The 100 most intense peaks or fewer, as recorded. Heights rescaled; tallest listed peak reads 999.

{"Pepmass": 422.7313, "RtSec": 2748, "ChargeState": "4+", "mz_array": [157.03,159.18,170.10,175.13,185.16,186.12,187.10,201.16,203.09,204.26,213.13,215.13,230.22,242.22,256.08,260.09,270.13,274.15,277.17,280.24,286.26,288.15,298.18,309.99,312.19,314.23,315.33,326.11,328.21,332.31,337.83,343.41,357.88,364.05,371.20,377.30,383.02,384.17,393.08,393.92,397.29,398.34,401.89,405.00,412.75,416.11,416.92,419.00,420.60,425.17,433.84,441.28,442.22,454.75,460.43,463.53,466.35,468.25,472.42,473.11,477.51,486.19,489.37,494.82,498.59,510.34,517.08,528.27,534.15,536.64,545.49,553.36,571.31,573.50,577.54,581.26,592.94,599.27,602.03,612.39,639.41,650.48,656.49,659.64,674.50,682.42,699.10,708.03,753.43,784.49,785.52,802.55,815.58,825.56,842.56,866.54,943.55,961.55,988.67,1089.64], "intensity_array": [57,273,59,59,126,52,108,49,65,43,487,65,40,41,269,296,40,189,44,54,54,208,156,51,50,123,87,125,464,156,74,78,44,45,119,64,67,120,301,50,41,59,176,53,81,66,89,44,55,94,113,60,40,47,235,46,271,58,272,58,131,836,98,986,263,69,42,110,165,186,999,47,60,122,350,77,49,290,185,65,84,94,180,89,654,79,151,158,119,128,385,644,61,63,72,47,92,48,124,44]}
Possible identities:
1. ASDPDITWQTLKGKK | 99%
PTMs: none; Molecular formula: C75H122N20O24; Calculated monoisotopic mass: 1686.8941 Da; Precursor mass error: +1.2 ppm; Share of listed intensity explained: 49%; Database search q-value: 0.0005; Measured neutral mass: 1686.896 Da; Residues whose order the peaks leave open: A1-D3, G13-K15
Annotation:
y3 332.31
y4 460.43
y5 573.50
y6 674.50
y7 802.55
y8 988.67
y8^2+ 494.82
y9 1089.64
y9^2+ 545.49
y10^2+ 602.03
y11^2+ 659.64
y12^2+ 708.03
b3 274.15
b4 371.20
b5 486.19
b6 599.27
y3-H2O 314.23
y6-H2O 656.49
y7-NH3 785.52
y11-H2O^2+ 650.48
b3-H2O 256.08
b5-H2O 468.25
b6-H2O 581.26
a6 571.31
y7^2+ or y10^3+ 401.89
imm(W) 159.18

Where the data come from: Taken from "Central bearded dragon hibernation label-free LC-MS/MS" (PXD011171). The material is from Pogona vitticeps. Protease for the digest: trypsin. The measurements were made on Orbitrap Fusion Lumos. Expect fragment mass errors of up to 0.5 m/z.